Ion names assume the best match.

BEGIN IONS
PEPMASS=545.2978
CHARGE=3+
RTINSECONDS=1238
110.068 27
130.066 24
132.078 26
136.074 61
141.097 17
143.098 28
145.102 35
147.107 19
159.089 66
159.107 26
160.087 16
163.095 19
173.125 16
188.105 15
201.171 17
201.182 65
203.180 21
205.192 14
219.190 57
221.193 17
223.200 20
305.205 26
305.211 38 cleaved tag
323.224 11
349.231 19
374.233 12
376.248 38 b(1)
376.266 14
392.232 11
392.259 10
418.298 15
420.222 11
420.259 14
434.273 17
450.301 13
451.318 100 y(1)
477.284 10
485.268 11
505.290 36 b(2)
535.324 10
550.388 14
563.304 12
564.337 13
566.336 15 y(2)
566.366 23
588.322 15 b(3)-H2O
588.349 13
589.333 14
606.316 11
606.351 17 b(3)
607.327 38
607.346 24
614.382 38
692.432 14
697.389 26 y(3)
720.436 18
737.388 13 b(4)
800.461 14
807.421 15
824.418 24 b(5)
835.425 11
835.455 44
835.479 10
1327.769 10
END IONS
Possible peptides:
1. (+304.21)-AETMSLMDK(+304.21), probability 99%
Molecular formula: C55[13C]14H120N16[15N]2O22S2 | Calculated monoisotopic mass: 1632.8676 Da | Matched intensity: 22% | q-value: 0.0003 | Source protein: Nas2 N-terminal domain-containing protein (Ahy_B03g064874, A0A445A0G2) | Residues: 8-16 | Measured neutral mass: 1632.872 Da | Residues the ladder does not order: none

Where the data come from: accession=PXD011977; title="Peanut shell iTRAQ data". The sample is from Arachis hypogaea. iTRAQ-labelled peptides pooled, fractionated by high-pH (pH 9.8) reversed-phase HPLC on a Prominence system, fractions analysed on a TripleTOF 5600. Experimental condition: run type: fraction series; material: shell; extract: high-pH reversed-phase peptide fraction; itraq channels: mixed treatment conditions. Proteins were proteolysed with trypsin. Acquisition instrument: TripleTOF 5600.